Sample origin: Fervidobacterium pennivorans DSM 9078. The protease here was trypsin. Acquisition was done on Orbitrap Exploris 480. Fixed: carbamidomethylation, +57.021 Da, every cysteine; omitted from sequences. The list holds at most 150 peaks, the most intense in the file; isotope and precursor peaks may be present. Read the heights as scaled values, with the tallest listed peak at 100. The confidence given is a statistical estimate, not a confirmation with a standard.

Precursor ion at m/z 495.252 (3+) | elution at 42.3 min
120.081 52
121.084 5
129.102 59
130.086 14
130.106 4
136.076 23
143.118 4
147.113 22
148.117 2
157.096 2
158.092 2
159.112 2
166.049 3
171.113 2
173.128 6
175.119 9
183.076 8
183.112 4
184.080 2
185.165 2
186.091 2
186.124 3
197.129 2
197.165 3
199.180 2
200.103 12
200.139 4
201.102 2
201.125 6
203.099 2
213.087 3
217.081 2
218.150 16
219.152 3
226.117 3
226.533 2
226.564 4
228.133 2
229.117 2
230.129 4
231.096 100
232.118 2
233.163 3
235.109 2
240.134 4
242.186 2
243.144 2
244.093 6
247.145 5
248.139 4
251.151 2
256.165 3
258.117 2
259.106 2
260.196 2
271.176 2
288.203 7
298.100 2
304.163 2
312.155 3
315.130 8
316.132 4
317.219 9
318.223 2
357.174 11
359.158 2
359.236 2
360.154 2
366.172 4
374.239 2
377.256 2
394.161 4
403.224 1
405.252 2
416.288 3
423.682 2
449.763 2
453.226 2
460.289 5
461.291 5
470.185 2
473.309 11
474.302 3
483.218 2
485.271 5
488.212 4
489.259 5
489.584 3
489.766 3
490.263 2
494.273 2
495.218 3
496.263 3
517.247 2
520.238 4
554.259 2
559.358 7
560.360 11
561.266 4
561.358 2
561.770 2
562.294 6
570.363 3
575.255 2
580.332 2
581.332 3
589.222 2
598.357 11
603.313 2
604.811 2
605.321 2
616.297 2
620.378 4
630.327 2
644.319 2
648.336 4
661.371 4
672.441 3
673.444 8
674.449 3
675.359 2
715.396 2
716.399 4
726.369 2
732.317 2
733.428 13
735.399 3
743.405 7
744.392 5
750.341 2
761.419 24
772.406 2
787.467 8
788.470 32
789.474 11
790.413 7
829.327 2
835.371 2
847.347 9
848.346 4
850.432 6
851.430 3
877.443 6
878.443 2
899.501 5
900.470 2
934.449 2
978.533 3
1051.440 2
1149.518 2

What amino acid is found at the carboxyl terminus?
Lysine [K].

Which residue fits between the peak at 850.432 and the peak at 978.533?
Delta = 128.101; match: lysine (K) (residue mass 128.095).

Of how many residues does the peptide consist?
Residues: 13.

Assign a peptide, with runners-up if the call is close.
QFTEKDDFGVVAK
Est. probability: 99%

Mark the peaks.
m/z 120.081: immonium F
m/z 121.084: immonium F 13C
m/z 129.102: y1-H2O
m/z 130.086: y1-NH3
m/z 130.106: y1-H2O 13C
m/z 147.113: y1
m/z 148.117: y1 13C
m/z 159.112: y3^2
m/z 200.139: y2-H2O
m/z 201.125: y2-NH3
m/z 218.150: y2
m/z 219.152: y2 13C
m/z 248.139: a2
m/z 256.165: GVV internal
m/z 259.106: b2-NH3
m/z 317.219: y3
m/z 318.223: y3 13C
m/z 359.158: KDD internal
m/z 360.154: b3-NH3
m/z 366.172: b6-H2O^2
m/z 416.288: y4
m/z 423.682: b7-H2O^2
m/z 473.309: y5
m/z 488.212: b4-H2O
m/z 604.811: y11^2
m/z 620.378: y6
m/z 732.317: b6-NH3
m/z 735.399: y7
m/z 847.347: b7-NH3
m/z 848.346: b7-NH3 13C
m/z 850.432: y8
m/z 851.430: y8 13C
m/z 978.533: y9
m/z 1051.440: b9-NH3
m/z 1149.518: b10-H2O

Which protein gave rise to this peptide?
pullulanase (Ferpe_1793, H9UEA3), residues 64 to 76.

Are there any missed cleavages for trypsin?
1, after K5.

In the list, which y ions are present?
y1, y2, y3, y4, y5, y6, y7, y8, y9 and y11.

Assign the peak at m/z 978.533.
It is y9 at m/z 978.533: the last 9 residues (KDDFGVVAK), charge 1+.